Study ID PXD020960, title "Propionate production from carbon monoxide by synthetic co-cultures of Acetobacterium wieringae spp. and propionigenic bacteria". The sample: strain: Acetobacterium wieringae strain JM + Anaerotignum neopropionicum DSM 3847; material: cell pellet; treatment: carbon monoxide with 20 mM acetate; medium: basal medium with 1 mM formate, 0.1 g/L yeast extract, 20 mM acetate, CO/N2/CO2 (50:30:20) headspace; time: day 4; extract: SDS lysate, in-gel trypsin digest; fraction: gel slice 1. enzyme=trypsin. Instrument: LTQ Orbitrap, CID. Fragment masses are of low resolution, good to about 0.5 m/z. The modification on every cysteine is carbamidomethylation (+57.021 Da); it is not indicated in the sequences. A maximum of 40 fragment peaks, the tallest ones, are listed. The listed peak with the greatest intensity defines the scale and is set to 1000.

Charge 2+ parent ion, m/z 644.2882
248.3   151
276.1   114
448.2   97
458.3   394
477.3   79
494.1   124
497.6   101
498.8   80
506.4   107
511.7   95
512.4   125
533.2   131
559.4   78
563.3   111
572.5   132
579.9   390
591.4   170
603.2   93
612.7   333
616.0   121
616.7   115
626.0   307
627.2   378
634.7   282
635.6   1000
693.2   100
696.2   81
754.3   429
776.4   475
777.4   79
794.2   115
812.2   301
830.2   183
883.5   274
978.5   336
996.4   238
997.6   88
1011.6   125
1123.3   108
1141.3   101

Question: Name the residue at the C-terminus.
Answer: Lysine, symbol K.

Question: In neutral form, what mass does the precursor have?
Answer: Result 1286.562 Da; calc: (m/z − 1.00728) × 2.

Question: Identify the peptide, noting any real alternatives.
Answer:
1) SGM[Oxidation]GYCGTPTIK	0.99

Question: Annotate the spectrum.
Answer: y4 458.3, b5-H2O 494.1, y9 2+ 498.8, y5 559.4, y10 2+ 572.5, precursor-H2O 2+ 635.6, y7 776.4, y7 13C 777.4, b8-H2O 812.2, b8 830.2, y9 996.4, b11-H2O 1123.3, b11 1141.3

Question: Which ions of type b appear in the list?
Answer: b8 and b11.

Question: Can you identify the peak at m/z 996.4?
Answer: You are looking at y9 at m/z 996.4, which corresponds to the last 9 residues (GYCGTPTIK), charge 1+.

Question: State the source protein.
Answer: Inosine-5'-monophosphate dehydrogenase (guaB, A0A5D0WJG9, Acetobacterium wieringae), residues 436 to 447.